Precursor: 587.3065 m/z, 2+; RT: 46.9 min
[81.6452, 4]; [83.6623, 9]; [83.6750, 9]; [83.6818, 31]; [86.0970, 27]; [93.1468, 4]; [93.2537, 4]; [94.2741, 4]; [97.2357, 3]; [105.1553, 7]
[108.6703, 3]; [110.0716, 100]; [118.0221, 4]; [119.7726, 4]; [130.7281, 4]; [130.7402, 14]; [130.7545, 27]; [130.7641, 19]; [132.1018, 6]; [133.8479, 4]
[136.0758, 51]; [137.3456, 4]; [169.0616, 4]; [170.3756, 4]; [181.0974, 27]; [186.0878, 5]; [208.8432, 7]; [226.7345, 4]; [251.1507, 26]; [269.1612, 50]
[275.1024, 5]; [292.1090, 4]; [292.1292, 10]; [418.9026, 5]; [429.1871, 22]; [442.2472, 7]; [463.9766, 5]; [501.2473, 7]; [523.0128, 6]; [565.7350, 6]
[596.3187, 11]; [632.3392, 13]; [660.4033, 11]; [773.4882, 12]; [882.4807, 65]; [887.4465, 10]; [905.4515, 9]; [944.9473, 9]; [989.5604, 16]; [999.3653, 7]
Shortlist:
- YQHLYSIHL	0.99
Modifications: none
Theoretical neutral mass: 1172.5978 Da
Mass error: +0.5 ppm
Share of listed intensity explained: 57%
Bond coverage: 5 of 8
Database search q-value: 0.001
Protein match: Dynactin subunit 1 (DCTN1, Q14203)
Location: 727-735
Protein's organism: Homo sapiens
Observed mass: 1172.598 Da
Fragment ions: 86.0970 = L/I immonium, 110.0716 = H immonium, 132.1018 = y1, 136.0758 = Y immonium, 251.1507 = y2-H2O, 269.1612 = y2, 275.1024 = b2-NH3, 292.1292 = b2, 429.1871 = b3, 501.2473 = int. HLYS, 632.3392 = y5, 882.4807 = y7, 887.4465 = b7-H2O, 905.4515 = b7

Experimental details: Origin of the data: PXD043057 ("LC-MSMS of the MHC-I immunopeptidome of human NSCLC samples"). organism=Homo sapiens. Sample details: material: lung tumor tissue; clinical group: non-small cell lung carcinoma; extract: MHC class I immunoprecipitation (W6/32), eluted peptides. Undigested sample; no protease applied. Analysis was carried out on orbitrap.